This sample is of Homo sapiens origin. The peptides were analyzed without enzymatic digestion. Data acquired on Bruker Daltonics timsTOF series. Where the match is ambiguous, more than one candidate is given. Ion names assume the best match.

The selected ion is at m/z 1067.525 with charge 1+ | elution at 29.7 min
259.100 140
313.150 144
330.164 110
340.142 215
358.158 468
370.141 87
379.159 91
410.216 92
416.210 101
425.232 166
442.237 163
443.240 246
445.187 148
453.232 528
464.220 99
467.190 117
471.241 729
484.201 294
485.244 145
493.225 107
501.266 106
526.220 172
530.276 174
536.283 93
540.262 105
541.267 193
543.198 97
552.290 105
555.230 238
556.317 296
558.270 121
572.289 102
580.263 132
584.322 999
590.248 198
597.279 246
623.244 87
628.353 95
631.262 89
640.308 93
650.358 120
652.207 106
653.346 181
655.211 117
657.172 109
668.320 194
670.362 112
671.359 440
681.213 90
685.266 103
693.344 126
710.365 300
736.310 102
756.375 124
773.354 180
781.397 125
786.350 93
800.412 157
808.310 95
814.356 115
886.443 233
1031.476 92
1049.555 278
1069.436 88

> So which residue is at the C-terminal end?
Tyrosine (Y).

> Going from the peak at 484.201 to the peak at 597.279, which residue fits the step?
The gap comes to 113.078. The residue that fits is leucine or isoleucine (L/I), residue mass 113.084.

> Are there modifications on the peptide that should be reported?
No modifications to list.

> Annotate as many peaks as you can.
y(4) 484.201 | y(5) 597.279 | y(6) 710.365 | b(3) 358.158 | b(4) 471.241 | b(5) 584.322 | b(6) 671.359 | b(8) 886.443 | y(3)-H2O 379.159 | y(5)-NH3 580.263 | y(6)-NH3 693.344 | b(4)-H2O 453.232 | b(6)-H2O 653.346 | b(7)-H2O 781.397 | a(3) 330.164 | a(4) 443.240 | int(LSQS) 416.210

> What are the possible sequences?
EEVLLSQSY (99%)

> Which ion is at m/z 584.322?
m/z 584.322, ion b(5), the first 5 residues (EEVLL), charge 1+.

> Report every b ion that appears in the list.
b3, b4, b5, b6 and b8.

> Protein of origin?
Protein strawberry notch homolog 1 (SBNO1, A3KN83), residues 546 to 554.